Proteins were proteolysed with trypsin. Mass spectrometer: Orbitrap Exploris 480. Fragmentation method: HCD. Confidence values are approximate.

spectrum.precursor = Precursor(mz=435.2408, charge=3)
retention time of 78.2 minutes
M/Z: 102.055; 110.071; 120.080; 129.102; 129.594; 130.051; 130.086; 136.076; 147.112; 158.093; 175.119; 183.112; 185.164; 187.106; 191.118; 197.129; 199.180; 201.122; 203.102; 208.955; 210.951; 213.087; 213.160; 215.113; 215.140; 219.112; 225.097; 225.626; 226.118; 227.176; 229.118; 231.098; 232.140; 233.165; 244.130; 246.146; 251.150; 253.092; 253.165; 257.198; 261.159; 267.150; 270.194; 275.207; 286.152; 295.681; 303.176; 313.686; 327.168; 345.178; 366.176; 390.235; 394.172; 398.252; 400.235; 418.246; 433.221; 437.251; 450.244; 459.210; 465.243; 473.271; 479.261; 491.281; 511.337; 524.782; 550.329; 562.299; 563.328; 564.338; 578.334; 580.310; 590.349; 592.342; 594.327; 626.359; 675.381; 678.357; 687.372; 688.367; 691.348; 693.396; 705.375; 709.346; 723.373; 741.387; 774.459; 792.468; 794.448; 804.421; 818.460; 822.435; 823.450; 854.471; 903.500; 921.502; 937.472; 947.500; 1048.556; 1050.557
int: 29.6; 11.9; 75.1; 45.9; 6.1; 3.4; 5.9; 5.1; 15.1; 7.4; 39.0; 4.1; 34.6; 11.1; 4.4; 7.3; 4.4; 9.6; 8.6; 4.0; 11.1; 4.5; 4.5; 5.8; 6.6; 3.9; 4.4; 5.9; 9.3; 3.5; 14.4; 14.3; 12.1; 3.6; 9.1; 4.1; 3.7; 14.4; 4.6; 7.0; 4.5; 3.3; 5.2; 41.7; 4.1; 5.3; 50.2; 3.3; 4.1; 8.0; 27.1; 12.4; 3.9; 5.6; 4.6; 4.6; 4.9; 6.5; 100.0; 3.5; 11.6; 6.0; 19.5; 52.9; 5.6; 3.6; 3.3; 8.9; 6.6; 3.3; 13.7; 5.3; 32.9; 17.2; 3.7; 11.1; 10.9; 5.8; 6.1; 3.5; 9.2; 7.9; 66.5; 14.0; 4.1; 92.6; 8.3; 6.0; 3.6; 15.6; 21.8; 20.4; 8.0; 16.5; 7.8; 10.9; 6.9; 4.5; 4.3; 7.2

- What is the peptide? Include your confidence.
  1) LRQLDDIFAGR - very strong, 99%

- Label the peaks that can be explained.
  175.119 = y1+ | 232.140 = y2+ | 303.176 = y3+ | 450.244 = y4+ | 225.626 = y4++ | 563.328 = y5+ | 678.357 = y6+ | 270.194 = b2+ | 398.252 = b3+ | 511.337 = b4+ | 626.359 = b5+ | 313.686 = b5++ | 741.387 = b6+ | 854.471 = b7+ | 158.093 = y1-NH3+ | 215.113 = y2-NH3+ | 286.152 = y3-NH3+ | 433.221 = y4-NH3+ | 253.165 = b2-NH3+ | 191.118 = b3-NH3++ | 723.373 = b6-H2O+ | 120.080 = immonium F
Another precursor seems to contribute: VIDHLLTEIDVTDKK (4+), giving 147.112 = y1+ | 213.160 = b2+ | 275.207 = y2+ | 390.235 = y3+ | 465.243 = b4+ | 491.281 = y4+ | 590.349 = y5+ | 705.375 = y6+ | 818.460 = y7+ | 921.502 = b8+ | 947.500 = y8+ | 1048.556 = y9+